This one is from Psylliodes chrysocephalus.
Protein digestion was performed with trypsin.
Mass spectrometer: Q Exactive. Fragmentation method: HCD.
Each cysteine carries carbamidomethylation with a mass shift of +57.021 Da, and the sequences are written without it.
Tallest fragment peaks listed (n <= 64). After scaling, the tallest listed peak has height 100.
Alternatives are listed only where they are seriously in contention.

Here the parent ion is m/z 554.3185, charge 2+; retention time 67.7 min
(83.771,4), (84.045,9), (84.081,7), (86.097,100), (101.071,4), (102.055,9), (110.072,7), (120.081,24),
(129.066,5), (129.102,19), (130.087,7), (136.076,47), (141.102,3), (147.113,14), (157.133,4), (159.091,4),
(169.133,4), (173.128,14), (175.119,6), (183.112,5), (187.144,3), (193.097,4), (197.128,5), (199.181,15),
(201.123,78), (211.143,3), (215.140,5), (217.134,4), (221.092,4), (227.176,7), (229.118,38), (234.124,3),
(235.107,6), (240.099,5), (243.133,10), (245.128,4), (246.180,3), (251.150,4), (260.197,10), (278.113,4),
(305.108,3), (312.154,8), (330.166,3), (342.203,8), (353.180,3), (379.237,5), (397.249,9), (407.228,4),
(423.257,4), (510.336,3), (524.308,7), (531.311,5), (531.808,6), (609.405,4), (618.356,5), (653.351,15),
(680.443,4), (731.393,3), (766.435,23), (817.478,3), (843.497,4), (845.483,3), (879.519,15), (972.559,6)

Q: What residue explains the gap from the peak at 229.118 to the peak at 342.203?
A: The two peaks differ by 113.085; this matches leucine or isoleucine (L/I), residue mass 113.084.

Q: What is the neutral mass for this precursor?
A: Using (m/z − 1.00728) × 2, the mass is 1106.622 Da.

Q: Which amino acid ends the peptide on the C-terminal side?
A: K = lysine.

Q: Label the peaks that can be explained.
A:
y1 147.113
y2 260.197
y3 423.257
y4 524.308
y5 653.351
y6 766.435
y7 879.519
b2 229.118
b3 342.203
y1-H2O 129.102
y1-NH3 130.087
a2 201.123
internal LL-CO 199.181
internal LE-CO 215.140
internal LL 227.176
internal LE 243.133
Imm-E-H2O 84.045
Imm-K-NH3 84.081
Imm-L/I 86.097
Imm-E 102.055
Imm-Y 136.076

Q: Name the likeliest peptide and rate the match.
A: {"DLLLETYLK": "99%"}

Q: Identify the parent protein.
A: type I protein arginine methyltransferase (PSYICH_LOCUS3665, A0A9P0GAC7), residues 185 to 193.